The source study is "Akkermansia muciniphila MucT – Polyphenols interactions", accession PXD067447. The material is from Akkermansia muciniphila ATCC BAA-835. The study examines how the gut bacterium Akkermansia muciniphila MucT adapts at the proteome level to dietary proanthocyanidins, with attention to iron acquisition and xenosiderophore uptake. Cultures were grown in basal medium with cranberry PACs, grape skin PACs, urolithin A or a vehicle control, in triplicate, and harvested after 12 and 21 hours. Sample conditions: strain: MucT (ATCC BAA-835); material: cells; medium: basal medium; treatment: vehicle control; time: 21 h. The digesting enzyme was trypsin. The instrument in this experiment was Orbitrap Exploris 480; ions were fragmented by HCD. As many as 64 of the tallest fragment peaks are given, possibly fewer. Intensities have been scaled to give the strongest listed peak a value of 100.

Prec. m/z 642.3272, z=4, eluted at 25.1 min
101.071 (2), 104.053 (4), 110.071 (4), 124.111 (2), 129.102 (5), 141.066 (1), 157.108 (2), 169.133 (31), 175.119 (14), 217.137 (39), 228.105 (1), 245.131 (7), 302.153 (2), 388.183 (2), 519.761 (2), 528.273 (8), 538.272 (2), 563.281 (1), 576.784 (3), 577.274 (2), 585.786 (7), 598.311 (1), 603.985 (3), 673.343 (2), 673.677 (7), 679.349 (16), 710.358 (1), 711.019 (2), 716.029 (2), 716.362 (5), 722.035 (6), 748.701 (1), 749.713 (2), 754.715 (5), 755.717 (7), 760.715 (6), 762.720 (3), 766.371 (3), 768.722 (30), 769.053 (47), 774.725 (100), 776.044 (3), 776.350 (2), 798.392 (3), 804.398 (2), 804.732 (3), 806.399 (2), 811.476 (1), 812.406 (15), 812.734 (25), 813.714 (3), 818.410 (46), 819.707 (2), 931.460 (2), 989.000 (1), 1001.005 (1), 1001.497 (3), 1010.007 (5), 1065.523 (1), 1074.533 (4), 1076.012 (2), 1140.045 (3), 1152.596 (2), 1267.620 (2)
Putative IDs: {"IMGTQPEGIRLAEDREYFRER": "90%"}
Calculated mass: 2565.2758 Da; Precursor neutral mass: 2565.280 Da; Order taken from the database: P6-E7, G8-E13, R15-E20
Annotation: 175.119: y1, 528.273: y7(2+), 585.786: y8(2+), 603.985: y14(3+), 679.349: y16(3+), 722.035: y17(3+), 755.717: y18(3+), 774.725: y19(3+), 818.410: y20(3+), 245.131: b2, 302.153: b3, 157.108: y1-H2O, 519.761: y7-NH3(2+), 576.784: y8-H2O(2+), 577.274: y8-NH3(2+), 1010.007: y16-NH3(2+), 217.137: a2, 101.071: imm Q, 104.053: imm M